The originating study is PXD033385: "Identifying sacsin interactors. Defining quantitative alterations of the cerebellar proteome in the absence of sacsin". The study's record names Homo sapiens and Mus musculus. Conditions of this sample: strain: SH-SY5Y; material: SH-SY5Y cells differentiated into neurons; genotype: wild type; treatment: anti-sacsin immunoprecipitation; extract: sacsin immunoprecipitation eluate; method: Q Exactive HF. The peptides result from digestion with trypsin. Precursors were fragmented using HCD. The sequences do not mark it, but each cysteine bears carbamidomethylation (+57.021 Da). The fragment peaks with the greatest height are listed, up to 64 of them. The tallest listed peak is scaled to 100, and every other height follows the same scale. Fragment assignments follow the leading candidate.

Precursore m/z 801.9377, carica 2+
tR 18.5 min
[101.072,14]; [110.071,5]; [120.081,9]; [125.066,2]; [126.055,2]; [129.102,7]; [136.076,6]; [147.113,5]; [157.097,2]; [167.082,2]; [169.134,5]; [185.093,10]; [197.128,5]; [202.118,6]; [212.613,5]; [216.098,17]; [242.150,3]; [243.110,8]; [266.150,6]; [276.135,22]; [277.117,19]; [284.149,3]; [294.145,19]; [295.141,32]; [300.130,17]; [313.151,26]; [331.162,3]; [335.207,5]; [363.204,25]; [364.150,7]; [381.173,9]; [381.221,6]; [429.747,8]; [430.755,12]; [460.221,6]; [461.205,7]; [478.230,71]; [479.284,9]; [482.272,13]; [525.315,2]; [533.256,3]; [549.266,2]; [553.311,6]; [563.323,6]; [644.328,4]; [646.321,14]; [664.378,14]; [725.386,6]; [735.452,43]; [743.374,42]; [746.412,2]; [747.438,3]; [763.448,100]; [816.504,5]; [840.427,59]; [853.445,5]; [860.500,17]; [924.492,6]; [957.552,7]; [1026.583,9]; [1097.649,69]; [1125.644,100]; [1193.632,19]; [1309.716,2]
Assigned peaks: b7+ (763.448); b11+ (1125.644); y4+ (478.230); a11+ (1097.649); y8+ (840.427); a7+ (735.452); y7+ (743.374); internal-PSQ-H2O (295.141); internal-PSQ (313.151); internal-PPPA (363.204); y2-H2O+ (276.135); y2-NH3+ (277.117); y2+ (294.145); internal-SQ (216.098); b8+ (860.500); imm. Q (101.072); internal-PERAPL (664.378); y6+ (646.321); b4+ (482.272); b8++ (430.755); internal-PS (185.093); b9++ (479.284); imm. F (120.081); y3+ (381.173); b9+ (957.552); y3-NH3+ (364.150); y4-NH3+ (461.205); internal-PPA (266.150); y4-H2O+ (460.221); b5+ (553.311); b11++ (563.323); b2+ (197.128); a2+ (169.134); y5+ (549.266); internal-PS-H2O (167.082); b13+ (1309.716); a5+ (525.315); internal-PS-CO (157.097)
Proposed peptides: {"VPERAPLPPPAPSQF": "very high, 99%"}
Molecular formula: C75H115N19O20
Share of listed intensity explained: 85%
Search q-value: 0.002
From protein: Neurosecretory protein VGF (VGF, O15240)
Species: Homo sapiens
Precursor neutral mass: 1601.861 Da
Specificity: one end was not made by the enzyme
Order not fixed by the main ion series: V1-P2, E3-R4, P6-L7, Q14-F15